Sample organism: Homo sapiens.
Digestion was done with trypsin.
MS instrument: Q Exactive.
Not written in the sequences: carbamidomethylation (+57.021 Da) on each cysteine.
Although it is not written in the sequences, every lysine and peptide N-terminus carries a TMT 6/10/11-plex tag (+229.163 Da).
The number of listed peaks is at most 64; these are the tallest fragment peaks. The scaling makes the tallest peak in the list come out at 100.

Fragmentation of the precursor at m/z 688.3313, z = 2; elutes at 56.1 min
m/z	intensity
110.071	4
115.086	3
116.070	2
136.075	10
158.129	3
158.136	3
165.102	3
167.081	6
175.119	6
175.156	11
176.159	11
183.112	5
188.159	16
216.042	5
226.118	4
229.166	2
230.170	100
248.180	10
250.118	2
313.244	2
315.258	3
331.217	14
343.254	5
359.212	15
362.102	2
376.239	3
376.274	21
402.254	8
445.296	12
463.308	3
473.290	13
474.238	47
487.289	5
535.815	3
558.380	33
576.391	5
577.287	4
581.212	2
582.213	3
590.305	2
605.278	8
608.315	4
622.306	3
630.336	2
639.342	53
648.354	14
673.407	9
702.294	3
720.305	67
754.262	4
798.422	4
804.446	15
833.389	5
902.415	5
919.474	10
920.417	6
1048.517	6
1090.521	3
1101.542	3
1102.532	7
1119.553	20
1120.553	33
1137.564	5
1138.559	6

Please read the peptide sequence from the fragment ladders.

The precursor ion (m/z 688.3313, charge 2+) has a neutral mass of 1374.648 Da.

b ladder, starting at 1.007 for a proton, read from the N-terminus:
b1 359.212: +358.205 = E with the terminal +229.16
b2 474.238: +115.026 = D
b3 605.278: +131.040 = M
b4 720.305: +115.027 = D
b5 833.389: +113.084 = L/I
Last b ion to whole peptide (MH+, less water): 524.26 = unidentified residues

These singly charged ions give only part of the sequence: EDMDL[524.26 Da]. Read L as L or I.

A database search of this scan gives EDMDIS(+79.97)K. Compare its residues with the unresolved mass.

524.26: S(+79.97)K(+229.16), 524.256 by calculation
Its calculated mass is 1374.651 Da, and the precursor gives 1374.648.

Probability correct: 99%
Peaks accounted for: intact tag at 230.17 | a1 at 331.22 | b1 at 359.21 | DMD internal at 362.10 | y1 at 376.27 | y2-H3PO4 at 445.30 | b2 at 474.24 | y3-H3PO4 at 558.38 | a3 at 577.29 | b3 at 605.28 | p-H3PO4++ at 639.34 | y4-H3PO4 at 673.41 | b4-H2O at 702.29 | b4 at 720.31 | y5-H3PO4 at 804.45 | b5 at 833.39 | y5 at 902.42 | y6-H3PO4 at 919.47